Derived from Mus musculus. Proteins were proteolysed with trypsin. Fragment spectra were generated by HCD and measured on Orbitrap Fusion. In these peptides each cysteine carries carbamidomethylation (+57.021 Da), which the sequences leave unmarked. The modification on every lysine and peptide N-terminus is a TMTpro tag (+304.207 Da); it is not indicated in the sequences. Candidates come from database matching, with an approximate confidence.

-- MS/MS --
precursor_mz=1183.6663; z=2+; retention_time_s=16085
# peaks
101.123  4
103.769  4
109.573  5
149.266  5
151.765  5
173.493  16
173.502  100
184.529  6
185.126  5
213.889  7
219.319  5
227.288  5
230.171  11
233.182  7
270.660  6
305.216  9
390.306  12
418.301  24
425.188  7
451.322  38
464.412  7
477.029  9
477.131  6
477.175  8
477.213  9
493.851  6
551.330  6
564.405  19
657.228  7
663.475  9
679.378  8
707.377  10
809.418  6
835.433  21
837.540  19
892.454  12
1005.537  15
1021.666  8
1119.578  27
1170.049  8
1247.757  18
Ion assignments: 451.322 is y1 +K | 564.405 is y2 +I | 663.475 is y3 +V | 837.540 is y5 +SS | 1021.666 is y7 +AL | 1247.757 is y9 +PE | 418.301 is b1 +L | 707.377 is b3 +CE | 835.433 is b4 +Q | 892.454 is b5 +G | 1005.537 is b6 +I | 1119.578 is b7 +N | 390.306 is a1 | 679.378 is a3 | 305.216 is tag ion
Candidates:
- LCEQGINPEALSSVIK: 99%
Chemical formula: C91[13C]14H178N22[15N]4O32S
Explained intensity: 48%
Bonds covered: 11 of 15
Protein: Mitotic-spindle organizing protein 1 (Mzt1, Q8BUR9)
Location: 47-62
Protein's organism: Mus musculus
Observed mass: 2365.318 Da
Residues whose order the peaks leave open: C2-E3, P8-E9, A10-L11